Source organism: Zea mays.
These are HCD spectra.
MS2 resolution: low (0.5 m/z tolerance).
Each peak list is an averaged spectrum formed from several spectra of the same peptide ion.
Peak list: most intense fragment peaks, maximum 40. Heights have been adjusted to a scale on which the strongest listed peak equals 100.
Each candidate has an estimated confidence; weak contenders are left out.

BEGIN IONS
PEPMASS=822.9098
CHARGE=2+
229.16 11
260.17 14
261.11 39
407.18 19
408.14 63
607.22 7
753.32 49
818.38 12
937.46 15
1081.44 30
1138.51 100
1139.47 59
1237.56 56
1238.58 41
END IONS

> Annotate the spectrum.
m/z 260.17: y2
m/z 261.11: b2
m/z 407.18: y3
m/z 408.14: b3
m/z 753.32: y6
m/z 937.46: y8
m/z 1081.44: y10
m/z 1138.51: y11
m/z 1139.47: y11 iso1
m/z 1237.56: y12

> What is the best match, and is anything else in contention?
- IFM[Oxidation]VGSGALGC[Carbamidomethyl]EFLK [almost certain, 99%]